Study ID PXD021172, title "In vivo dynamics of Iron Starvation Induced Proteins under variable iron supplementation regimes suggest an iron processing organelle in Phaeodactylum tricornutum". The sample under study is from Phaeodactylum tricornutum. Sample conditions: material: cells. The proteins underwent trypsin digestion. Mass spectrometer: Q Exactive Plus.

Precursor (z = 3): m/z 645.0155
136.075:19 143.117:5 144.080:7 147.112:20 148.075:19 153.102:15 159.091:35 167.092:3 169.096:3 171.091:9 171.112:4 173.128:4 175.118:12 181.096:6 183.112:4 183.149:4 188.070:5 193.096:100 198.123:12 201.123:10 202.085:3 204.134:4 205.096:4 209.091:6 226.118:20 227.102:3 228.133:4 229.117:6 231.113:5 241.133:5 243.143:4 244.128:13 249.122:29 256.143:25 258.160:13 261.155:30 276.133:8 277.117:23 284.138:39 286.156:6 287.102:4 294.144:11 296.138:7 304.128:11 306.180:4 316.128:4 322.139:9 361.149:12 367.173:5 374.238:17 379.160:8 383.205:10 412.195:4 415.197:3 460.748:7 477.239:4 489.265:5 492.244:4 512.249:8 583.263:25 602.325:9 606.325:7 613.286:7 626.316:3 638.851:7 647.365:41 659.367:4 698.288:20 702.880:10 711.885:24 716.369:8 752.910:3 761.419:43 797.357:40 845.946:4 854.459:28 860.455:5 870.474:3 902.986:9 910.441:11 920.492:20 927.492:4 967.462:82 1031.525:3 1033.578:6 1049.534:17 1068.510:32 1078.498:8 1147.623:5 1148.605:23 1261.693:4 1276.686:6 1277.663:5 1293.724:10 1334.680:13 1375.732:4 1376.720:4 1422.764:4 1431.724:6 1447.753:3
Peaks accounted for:
m/z 147.112: y1 +K
m/z 261.155: y2 +N
m/z 374.238: y3 +I
m/z 489.265: y4 +D
m/z 659.367: y6 +GL
m/z 927.492: y9 +GPN
m/z 1293.724: y12 +PLR
m/z 647.365: y12++
m/z 1422.764: y13 +E
m/z 711.885: y13++
m/z 761.419: y14++ +V
m/z 854.459: y15++ +W
m/z 902.986: y16++ +P
m/z 602.325: y16+++
m/z 226.118: b2 +(+57.02)-AP
m/z 412.195: b3 +W
m/z 243.143: y2-H2O
m/z 244.128: y2-NH3
m/z 1276.686: y12-NH3
m/z 638.851: y12-NH3++
m/z 702.880: y13-H2O++
m/z 752.910: y14-NH3++
m/z 845.946: y15-NH3++
m/z 198.123: a2
m/z 383.205: int PWV
m/z 415.197: int WVE
m/z 512.249: int PWVE
m/z 159.091: imm W
Ranking:
#1 (+57.02)-APWVEPLRGPNGLDINK (0.65)